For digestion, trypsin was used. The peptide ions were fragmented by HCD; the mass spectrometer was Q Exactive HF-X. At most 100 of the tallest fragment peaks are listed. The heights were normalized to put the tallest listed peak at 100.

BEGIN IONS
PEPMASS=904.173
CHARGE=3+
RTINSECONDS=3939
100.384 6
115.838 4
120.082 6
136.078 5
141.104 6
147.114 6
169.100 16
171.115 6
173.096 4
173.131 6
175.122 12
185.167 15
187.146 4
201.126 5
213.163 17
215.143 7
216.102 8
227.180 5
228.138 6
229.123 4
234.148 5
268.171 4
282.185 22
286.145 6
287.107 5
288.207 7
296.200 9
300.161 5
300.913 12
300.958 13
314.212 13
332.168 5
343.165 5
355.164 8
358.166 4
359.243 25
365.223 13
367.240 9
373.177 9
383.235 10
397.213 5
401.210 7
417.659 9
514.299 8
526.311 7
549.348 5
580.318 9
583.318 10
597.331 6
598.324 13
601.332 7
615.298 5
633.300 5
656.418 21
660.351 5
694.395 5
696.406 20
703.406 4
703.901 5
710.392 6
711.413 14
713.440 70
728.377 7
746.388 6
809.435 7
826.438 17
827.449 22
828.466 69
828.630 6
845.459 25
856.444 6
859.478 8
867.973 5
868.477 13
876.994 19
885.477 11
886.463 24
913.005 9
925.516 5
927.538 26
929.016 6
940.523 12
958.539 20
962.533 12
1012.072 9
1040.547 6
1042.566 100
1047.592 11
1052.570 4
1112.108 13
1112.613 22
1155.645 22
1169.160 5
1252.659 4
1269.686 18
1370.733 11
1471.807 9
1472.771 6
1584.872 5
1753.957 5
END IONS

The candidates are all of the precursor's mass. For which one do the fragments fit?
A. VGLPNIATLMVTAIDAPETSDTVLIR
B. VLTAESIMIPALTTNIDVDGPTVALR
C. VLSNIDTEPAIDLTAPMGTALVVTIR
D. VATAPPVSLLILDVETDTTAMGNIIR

Answer: B, VLTAESIMIPALTTNIDVDGPTVALR. Matched b and y ions by option: 4 for A, 17 for B, 3 for C and 4 for D.

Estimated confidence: 99%
Explained peaks: 141.10 int. PA-28 | 169.10 int. PA | 171.12 int. VA | 173.10 int. TA | 173.13 int. SI-28 | 175.12 y1 | 185.17 a2 | 187.15 int. LT-28 | 201.13 int. SI | 213.16 b2 | 215.14 int. LT | 216.10 int. TN | 228.14 int. NI | 229.12 int. ID | 282.19 int. IPA | 288.21 y2 | 296.20 b3-18 | 314.21 b3 | 332.17 int. SIM | 343.17 int. NID | 359.24 y3 | 367.24 b4-18 | 383.24 int. PALT | 401.21 int. AESI | 514.30 b5 | 583.32 b6-18 | 598.32 int. PALTTN | 601.33 b6 | 656.42 y6 | 696.41 b7-18 | 713.44 y7 | 827.45 b8-18 | 828.47 y8 | 845.46 b8 | 867.97 y17-18^2 | 868.48 y17-17^2 | 876.99 y17^2 | 927.54 y9 | 940.52 b9-18 | 958.54 b9 | 1042.57 y10 | 1155.65 y11 | 1252.66 y12-17 | 1269.69 y12 | 1370.73 y13 | 1471.81 y14 | 1584.87 y15